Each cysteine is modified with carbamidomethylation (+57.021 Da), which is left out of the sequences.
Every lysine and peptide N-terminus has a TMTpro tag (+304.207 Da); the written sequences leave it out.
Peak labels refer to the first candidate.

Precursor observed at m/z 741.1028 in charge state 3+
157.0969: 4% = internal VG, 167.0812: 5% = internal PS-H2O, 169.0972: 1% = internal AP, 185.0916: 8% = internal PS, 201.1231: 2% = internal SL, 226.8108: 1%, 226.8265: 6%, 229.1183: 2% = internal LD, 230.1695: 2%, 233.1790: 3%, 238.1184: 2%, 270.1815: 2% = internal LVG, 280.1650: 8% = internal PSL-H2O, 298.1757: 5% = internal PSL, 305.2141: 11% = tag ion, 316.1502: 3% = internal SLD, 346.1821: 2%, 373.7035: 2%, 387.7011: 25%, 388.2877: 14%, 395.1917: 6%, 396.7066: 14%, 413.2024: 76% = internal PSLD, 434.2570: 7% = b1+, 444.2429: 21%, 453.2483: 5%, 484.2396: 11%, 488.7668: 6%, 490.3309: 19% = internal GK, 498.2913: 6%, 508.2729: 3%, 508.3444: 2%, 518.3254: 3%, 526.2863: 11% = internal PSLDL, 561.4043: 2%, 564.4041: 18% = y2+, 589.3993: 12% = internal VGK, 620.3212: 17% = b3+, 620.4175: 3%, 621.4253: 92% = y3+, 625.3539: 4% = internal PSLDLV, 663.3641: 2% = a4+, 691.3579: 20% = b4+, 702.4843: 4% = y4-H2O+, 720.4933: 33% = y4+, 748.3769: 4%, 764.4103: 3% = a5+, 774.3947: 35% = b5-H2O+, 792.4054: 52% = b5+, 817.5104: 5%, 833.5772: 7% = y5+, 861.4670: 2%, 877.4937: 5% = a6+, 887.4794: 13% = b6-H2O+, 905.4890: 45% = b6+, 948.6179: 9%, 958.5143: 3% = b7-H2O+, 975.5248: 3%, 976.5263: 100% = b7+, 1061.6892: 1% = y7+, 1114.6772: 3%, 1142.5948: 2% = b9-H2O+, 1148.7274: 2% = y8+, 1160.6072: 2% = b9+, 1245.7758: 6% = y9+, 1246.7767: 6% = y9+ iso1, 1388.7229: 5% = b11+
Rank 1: EGEATLAPSLDLVGKI
Estimated probability: 99%
Elemental formula: C87[13C]14H171N19[15N]4O31 | Theoretical neutral mass: 2220.2862 Da | Mass error: +0.1 ppm | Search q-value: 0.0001 | Order taken from the database: G2-E3, L10-D11, K15-I16

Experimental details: Protease: trypsin. The instrument was Orbitrap Fusion Lumos.